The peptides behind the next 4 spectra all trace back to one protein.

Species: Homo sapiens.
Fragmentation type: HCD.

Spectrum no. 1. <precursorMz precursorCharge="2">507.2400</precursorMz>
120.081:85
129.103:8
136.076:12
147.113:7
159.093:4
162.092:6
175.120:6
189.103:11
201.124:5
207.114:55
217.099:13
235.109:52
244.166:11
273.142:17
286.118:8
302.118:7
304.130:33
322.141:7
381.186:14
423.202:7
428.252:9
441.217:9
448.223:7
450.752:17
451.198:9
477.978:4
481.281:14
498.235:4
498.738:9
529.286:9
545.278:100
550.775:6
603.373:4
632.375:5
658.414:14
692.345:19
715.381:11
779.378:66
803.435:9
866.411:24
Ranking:
  FSSFPGM(ox)PK (0.90)
Fragment annotation: 147.113: y1; 244.166: y2; 448.223: y4; 545.278: y5; 273.142: y5^2; 692.345: y6; 779.378: y7; 866.411: y8; 235.109: b2; 322.141: b3; 129.103: y1-H2O; 481.281: y5-CH4SO; 715.381: y7-CH4SO; 381.186: y7-H2O^2; 217.099: b2-H2O; 304.130: b3-H2O; 451.198: b4-H2O; 207.114: a2; 498.235: p-H2O^2; 302.118: int. PGM(ox); 120.081: imm(F)

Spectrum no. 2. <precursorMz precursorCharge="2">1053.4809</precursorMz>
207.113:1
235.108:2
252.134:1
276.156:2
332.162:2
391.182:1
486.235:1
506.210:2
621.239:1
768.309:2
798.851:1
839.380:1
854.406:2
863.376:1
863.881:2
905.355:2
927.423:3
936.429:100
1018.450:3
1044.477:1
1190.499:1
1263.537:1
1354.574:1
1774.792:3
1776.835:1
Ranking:
  AYPPGPGLYGDIHFDDDEK (0.99)
Fragment annotation: 276.156: y2; 391.182: y3; 506.210: y4; 621.239: y5; 768.309: y6; 1018.450: y8; 1190.499: y10; 839.380: y15^2; 1774.792: y16; 936.429: y17^2; 235.108: b2; 332.162: b3; 486.235: b5; 927.423: y17-H2O^2; 207.113: a2; 1044.477: p-H2O^2; 252.134: int. PPG

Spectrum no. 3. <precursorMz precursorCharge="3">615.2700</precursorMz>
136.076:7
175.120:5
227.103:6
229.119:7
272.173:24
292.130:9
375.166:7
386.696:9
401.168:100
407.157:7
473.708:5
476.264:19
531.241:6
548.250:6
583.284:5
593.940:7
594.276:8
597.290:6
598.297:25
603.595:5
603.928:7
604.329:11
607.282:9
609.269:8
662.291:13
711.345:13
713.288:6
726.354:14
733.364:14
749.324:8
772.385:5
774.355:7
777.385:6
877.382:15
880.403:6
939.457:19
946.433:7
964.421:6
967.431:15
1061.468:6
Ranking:
  RFDENSQSM(ox)EQGFPR (0.90)
Fragment annotation: 175.120: y1; 272.173: y2; 476.264: y4; 604.329: y5; 733.364: y6; 880.403: y7; 967.431: y8; 548.250: b4; 662.291: b5; 749.324: b6; 375.166: b6^2; 877.382: b7; 964.421: b8; 713.288: b12^2; 473.708: b8-H2O^2; 593.940: p-CH4SO^3; 609.269: p-H2O^3; 594.276: p-CH4SO^3 isotope

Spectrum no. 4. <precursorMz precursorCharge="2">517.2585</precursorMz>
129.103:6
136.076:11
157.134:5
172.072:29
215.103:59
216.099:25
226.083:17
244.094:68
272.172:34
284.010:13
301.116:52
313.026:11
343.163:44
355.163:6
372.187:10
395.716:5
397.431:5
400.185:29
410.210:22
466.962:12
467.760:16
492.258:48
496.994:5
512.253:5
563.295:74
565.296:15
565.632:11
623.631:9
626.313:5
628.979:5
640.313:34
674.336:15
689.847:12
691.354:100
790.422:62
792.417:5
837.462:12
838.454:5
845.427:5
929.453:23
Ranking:
  NEVQAGYPR (0.99)
Fragment annotation: 272.172: y2; 492.258: y4; 563.295: y5; 691.354: y6; 790.422: y7; 395.716: y7^2; 244.094: b2; 343.163: b3; 226.083: b2-H2O; 216.099: a2; 136.076: imm(Y)

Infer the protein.
Stromelysin-2 (MMP10, P09238).

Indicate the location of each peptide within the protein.
FSSFPGMPK (99-107), AYPPGPGLYGDIHFDDDEK (183-201), NEVQAGYPR (365-373), RFDENSQSMEQGFPR (409-423).

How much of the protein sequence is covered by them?
Sequence coverage is 11% (52 of 476 residues).